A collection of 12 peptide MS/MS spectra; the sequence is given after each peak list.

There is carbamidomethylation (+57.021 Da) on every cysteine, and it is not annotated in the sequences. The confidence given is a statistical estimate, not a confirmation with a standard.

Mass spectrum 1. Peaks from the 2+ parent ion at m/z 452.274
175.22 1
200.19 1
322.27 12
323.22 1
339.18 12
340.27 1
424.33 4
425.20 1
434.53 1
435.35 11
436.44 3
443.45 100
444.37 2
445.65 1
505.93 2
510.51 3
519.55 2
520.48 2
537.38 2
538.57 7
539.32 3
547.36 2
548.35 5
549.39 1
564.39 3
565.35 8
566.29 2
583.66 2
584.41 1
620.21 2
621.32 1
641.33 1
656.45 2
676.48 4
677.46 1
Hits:
* QVQIIFR - confident, 99%
Modifications: none
Monoisotopic mass: 902.5338 Da
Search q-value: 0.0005
Peak assignments:
ion	m/z
y2	322.27
b3-NH3	339.18
y3	435.35
y3+i	436.44
parent-H2O²⁺	443.45
y4	548.35
y4+i	549.39
b5-H2O	564.39
b5-NH3	565.35
b5-NH3+i	566.29
y5	676.48
y5+i	677.46

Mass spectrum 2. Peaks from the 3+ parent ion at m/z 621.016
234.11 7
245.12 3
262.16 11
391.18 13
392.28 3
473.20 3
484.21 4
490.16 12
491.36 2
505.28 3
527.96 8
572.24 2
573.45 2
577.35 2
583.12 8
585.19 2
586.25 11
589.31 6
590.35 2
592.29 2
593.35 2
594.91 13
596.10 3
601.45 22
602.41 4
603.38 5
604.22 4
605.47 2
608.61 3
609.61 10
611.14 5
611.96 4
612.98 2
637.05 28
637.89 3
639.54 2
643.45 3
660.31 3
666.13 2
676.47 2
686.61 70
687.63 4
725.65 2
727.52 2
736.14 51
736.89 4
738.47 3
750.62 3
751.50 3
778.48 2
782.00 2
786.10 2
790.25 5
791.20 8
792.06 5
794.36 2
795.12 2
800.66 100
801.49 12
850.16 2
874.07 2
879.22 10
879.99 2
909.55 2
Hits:
* NFEVVAFSGGLRPLNIK - confident, 99%
Modifications: none
Monoisotopic mass: 1860.0258 Da
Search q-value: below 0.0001
Protein's organism: Magallana gigas
Peak assignments:
ion	m/z
a2	234.11
b2-NH3	245.12
b2	262.16
b3	391.18
b3+i	392.28
b4-NH3	473.20
b4	490.16
b5-NH3	572.24
b5	589.31
b5+i	590.35
y11²⁺	601.45
y12²⁺	637.05
b12²⁺	639.54
b6	660.31
y13²⁺	686.61
y14²⁺	736.14
y15²⁺	800.66

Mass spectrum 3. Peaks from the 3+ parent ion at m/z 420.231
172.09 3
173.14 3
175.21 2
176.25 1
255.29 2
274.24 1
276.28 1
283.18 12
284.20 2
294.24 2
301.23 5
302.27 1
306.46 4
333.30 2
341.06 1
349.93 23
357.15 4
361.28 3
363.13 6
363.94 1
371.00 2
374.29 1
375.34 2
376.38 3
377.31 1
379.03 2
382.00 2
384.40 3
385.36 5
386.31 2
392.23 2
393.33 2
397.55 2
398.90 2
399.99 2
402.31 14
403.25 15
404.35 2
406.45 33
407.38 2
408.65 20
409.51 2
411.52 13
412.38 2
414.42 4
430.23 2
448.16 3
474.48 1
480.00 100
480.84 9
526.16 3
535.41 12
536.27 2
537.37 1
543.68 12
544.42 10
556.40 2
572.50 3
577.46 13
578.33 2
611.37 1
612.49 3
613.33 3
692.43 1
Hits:
* DGQFLSHLLTK - confident, 99%
Modifications: none
Monoisotopic mass: 1257.6717 Da
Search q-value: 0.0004
Peak assignments:
ion	m/z
b2	173.14
b3-H2O	283.18
b3	301.23
y5²⁺	306.46
y6²⁺	349.93
y3	361.28
y7²⁺	406.45
b4-H2O	430.23
b4	448.16
y8²⁺	480.00
y9²⁺	543.68
y10²⁺	572.50

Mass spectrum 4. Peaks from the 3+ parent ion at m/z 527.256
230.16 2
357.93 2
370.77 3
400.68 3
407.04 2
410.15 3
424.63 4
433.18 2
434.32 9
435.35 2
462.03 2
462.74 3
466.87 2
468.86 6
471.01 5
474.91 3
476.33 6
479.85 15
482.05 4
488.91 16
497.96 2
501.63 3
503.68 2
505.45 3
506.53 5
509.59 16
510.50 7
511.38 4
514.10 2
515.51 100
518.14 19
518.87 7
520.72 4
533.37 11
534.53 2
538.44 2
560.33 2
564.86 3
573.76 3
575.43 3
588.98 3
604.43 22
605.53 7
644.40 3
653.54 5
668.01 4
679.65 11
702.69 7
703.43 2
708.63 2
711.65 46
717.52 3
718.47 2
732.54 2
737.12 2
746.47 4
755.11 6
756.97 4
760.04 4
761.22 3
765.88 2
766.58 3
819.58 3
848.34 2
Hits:
* ASSDREDSQAVSLSK - confident, 99%
Modifications: none
Monoisotopic mass: 1578.7485 Da
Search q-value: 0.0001
Peak assignments:
ion	m/z
y4	434.32
y4+i	435.35
b9-H2O²⁺	479.85
b9²⁺	488.91
b10-H2O²⁺	515.51
y5	533.37
y5+i	534.53
y6	604.43
y6+i	605.53
y12²⁺	668.01
y13²⁺	711.65
y7	732.54
y8	819.58
b8	848.34

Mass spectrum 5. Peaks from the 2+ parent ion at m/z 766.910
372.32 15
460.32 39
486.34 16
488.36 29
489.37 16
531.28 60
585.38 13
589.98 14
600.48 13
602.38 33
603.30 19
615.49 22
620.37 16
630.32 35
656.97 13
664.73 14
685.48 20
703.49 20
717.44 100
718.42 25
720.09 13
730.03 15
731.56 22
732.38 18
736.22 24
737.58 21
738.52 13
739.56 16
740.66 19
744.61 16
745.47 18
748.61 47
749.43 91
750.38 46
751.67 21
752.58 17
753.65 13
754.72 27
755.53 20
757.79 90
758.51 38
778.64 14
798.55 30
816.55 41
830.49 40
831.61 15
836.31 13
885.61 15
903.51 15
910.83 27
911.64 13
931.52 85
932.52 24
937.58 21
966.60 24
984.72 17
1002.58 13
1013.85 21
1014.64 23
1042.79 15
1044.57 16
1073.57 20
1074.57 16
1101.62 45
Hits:
* GFVQGITLSVANNGR - confident, 99%
Modifications: none
Monoisotopic mass: 1531.8107 Da
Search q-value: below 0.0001
Peak assignments:
ion	m/z
y4	460.32
y5	531.28
b6-NH3	585.38
b6	602.38
y12²⁺	615.49
y6	630.32
b7-H2O	685.48
b7	703.49
y7	717.44
y7+i	718.42
parent-H2O²⁺	757.79
b8	816.55
y8	830.49
y8+i	831.61
b9-H2O	885.61
b9	903.51
y9	931.52
y9+i	932.52
b10	1002.58
y10	1044.57
b11	1073.57
b11+i	1074.57
y11	1101.62

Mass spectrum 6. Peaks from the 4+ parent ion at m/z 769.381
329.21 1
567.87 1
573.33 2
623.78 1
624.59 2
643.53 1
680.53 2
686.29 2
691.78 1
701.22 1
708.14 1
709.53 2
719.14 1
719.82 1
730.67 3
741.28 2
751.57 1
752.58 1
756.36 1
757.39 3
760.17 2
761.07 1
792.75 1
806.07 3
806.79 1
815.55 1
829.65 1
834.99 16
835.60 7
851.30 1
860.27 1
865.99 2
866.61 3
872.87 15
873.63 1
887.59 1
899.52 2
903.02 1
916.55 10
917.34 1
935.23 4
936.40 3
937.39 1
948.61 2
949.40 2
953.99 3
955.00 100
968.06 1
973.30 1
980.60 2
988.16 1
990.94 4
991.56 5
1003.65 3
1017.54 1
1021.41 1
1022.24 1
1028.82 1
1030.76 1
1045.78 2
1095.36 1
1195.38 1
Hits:
* NVDMLSEMVQEHDEPILQHLQDVQVK - probable, 90%
Modifications: none
Monoisotopic mass: 3073.4849 Da
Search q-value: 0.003
Protein's organism: Magallana gigas
Peak assignments:
ion	m/z
y20³⁺	806.07
y21³⁺	834.99
y22³⁺	872.87
y23³⁺	916.55
b17²⁺	990.94

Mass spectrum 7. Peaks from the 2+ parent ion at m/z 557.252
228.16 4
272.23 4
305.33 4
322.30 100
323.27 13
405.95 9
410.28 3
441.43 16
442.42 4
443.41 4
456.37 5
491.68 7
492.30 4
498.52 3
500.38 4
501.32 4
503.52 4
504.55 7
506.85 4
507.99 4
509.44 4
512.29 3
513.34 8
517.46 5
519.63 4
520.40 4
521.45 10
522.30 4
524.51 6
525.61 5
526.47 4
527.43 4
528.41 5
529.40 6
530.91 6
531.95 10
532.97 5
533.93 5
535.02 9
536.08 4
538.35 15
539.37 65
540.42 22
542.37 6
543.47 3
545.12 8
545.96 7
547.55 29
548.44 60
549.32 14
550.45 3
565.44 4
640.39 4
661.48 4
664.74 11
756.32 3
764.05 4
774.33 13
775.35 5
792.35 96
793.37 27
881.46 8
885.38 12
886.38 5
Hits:
* MTSNDKDFR - probable, 95%
Modifications: none
Monoisotopic mass: 1112.4921 Da
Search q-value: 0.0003
Peak assignments:
ion	m/z
y2	322.30
y7²⁺	441.43
parent-H2O²⁺	548.44
y4	565.44
b7-H2O	774.33
b7	792.35
b7+i	793.37
y7	881.46

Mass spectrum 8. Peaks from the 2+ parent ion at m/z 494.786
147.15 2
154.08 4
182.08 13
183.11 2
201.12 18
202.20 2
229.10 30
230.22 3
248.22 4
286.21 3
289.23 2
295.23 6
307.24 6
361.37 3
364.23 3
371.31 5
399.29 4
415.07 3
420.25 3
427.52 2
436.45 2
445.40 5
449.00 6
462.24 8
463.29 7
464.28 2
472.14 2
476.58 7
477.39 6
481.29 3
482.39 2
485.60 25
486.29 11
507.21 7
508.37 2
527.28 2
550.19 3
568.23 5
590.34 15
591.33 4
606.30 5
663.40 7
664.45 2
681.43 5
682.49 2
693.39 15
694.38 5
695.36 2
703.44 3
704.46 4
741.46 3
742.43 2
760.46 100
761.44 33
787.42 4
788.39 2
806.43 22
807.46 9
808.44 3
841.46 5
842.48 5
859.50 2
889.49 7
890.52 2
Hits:
* VEGLQTLTK - confident, 99%
Modifications: none
Monoisotopic mass: 987.5601 Da
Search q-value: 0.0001
Peak assignments:
ion	m/z
y1	147.15
a2	201.12
b2	229.10
y2	248.22
b3	286.21
y3	361.37
b4	399.29
y4	462.24
parent-H2O²⁺	485.60
b5	527.28
y5	590.34
y5+i	591.33
y6	703.44
b7	741.46
y7	760.46
y7+i	761.44
b8	842.48
y8	889.49
y8+i	890.52

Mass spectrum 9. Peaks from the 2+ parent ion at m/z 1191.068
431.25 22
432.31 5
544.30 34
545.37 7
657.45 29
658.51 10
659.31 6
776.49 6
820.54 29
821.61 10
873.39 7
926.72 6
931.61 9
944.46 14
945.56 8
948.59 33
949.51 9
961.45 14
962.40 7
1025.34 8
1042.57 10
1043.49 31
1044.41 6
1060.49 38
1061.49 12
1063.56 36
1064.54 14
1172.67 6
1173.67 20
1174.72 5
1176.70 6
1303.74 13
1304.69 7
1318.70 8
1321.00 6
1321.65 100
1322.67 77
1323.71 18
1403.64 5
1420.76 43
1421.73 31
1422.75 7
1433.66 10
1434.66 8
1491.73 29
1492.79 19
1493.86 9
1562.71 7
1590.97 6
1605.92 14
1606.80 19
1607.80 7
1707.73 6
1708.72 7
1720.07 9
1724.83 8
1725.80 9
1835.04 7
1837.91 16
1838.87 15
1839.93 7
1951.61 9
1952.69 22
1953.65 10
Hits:
* GFVDEDLNAVEEDQYLLQQR - confident, 99%
Modifications: none
Monoisotopic mass: 2380.1183 Da
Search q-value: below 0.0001
Protein's organism: Magallana gigas
Peak assignments:
ion	m/z
y3	431.25
y3+i	432.31
y4	544.30
y4+i	545.37
y5	657.45
y5+i	658.51
b7	776.49
y6	820.54
y6+i	821.61
b8-NH3	873.39
y7-NH3	931.61
b9-NH3	944.46
b9-NH3+i	945.56
y7	948.59
y7+i	949.51
b9	961.45
b9+i	962.40
b10-H2O	1042.57
b10-NH3	1043.49
b10-NH3+i	1044.41
b10	1060.49
b10+i	1061.49
y8	1063.56
y8+i	1064.54
b11-NH3	1172.67
y10-H2O	1303.74
b12	1318.70
y10	1321.65
y10+i	1322.67
y11-NH3	1403.64
y11	1420.76
y11+i	1421.73
b13	1433.66
b13+i	1434.66
y12	1491.73
y12+i	1492.79
y13	1605.92
b15-NH3	1707.73
b15	1724.83
b15+i	1725.80
b16	1837.91
b16+i	1838.87

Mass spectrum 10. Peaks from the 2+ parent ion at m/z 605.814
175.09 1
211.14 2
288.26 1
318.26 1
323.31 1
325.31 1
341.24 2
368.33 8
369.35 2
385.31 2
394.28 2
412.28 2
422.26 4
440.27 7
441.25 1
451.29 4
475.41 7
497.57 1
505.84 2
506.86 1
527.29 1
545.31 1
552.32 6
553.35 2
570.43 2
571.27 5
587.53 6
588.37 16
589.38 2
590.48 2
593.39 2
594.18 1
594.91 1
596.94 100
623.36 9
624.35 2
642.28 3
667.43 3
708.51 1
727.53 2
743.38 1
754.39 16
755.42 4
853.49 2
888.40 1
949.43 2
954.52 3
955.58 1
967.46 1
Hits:
* QQTVMATYIR - confident, 99%
Modifications: none
Monoisotopic mass: 1209.6176 Da
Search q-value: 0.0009
Peak assignments:
ion	m/z
b4-NH3	440.27
b4-NH3+i	441.25
y3	451.29
y4	552.32
y4+i	553.35
b5-NH3	571.27
b5	588.37
b5+i	589.38
parent-H2O²⁺	596.94
y5	623.36
y5+i	624.35
b6-NH3	642.28
y6	754.39
y6+i	755.42
y8	954.52
y8+i	955.58

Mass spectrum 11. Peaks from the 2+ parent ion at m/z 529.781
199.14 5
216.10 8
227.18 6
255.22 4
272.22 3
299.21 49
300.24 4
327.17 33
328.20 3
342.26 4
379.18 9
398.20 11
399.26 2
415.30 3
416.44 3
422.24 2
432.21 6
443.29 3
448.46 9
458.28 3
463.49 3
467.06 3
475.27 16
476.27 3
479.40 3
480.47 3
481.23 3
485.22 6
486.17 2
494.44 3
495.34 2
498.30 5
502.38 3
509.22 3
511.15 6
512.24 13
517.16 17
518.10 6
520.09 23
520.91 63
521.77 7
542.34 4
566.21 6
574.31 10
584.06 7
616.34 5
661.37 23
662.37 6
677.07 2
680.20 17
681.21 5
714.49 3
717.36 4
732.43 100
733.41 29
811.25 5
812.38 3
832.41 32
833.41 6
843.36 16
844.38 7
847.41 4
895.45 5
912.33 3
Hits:
* YYASVSLQK - confident, 99%
Modifications: none
Monoisotopic mass: 1057.5444 Da
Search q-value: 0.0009
Peak assignments:
ion	m/z
a2	299.21
b2	327.17
b3	398.20
b3+i	399.26
y8²⁺	448.46
y4-NH3	458.28
y4	475.27
y4+i	476.27
b4	485.22
b4+i	486.17
parent-H2O²⁺	520.91
b5-H2O	566.21
y5	574.31
y6	661.37
y6+i	662.37
y7-H2O	714.49
y7	732.43
y7+i	733.41
b8	912.33

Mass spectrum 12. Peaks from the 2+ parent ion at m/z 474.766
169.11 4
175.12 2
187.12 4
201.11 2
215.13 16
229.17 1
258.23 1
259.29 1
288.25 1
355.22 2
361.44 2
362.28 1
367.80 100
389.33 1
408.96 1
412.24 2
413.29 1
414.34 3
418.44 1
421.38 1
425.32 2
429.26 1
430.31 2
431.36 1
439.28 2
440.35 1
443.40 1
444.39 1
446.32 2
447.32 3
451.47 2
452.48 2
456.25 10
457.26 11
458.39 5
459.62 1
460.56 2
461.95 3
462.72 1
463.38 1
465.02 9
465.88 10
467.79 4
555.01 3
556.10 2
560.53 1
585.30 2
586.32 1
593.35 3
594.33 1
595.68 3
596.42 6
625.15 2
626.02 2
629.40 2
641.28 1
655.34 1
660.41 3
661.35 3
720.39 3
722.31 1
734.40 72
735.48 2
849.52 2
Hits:
* VDPMLVFK - probable, 90%
Modifications: none
Monoisotopic mass: 947.5150 Da
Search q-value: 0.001
Peak assignments:
ion	m/z
a2	187.12
b2	215.13
y6²⁺	367.80
parent-H2O²⁺	465.88
y6	734.40
y6+i	735.48

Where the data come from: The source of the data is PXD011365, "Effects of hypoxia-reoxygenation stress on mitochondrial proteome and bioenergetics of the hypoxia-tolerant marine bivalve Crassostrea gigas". The sample analysed here came from Magallana gigas. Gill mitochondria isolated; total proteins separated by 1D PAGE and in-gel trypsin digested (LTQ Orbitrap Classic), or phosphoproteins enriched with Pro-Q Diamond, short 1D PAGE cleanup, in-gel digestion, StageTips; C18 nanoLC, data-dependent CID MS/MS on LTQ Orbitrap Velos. Protein digestion was performed with trypsin. Low-resolution MS/MS; allow 0.5 m/z on fragment masses.